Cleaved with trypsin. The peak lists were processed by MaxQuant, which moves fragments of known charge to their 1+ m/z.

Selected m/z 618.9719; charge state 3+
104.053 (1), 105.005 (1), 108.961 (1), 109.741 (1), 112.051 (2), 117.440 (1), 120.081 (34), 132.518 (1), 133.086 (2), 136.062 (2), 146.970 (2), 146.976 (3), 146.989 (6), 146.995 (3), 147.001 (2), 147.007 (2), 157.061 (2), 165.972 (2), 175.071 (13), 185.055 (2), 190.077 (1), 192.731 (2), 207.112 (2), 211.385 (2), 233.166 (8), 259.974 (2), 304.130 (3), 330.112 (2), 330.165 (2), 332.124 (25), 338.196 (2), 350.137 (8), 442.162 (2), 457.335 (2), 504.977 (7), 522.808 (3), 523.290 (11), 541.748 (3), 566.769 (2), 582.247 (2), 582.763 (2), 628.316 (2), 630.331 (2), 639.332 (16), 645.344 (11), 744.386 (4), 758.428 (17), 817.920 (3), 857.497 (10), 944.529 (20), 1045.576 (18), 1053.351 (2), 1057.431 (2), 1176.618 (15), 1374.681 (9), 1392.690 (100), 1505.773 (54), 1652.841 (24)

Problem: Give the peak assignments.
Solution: 645.344: y5 | 758.428: y6 +I | 857.497: y7 +V | 944.529: y8 +S | 1045.576: y9 +T | 523.290: y9++ | 1176.618: y10 +M | 639.332: y11++ +T | 1392.690: y12 +D | 1505.773: y13 +L | 1652.841: y14 +F | 350.137: b3 +DSF | 628.316: y5-NH3 | 630.331: y11-H2O++ | 1374.681: y12-H2O | 744.386: y13-H2O++ | 817.920: y14-H2O++ | 185.055: b2-H2O | 332.124: b3-H2O | 175.071: a2 | 330.165: int LDT | 104.053: imm M | 120.081: imm F

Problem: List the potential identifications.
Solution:
1. DSFLDTMTSVINNNKR, probability 99%

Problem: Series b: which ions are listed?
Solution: b3.

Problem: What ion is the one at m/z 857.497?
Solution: m/z 857.497, ion y7, the last 7 residues (VINNNKR), charge 1+.

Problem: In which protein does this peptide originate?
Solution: Endothelin-converting enzyme 1 (A0A913X0Z7), residues 523 to 538 (not unique: other genes encoding it, 1).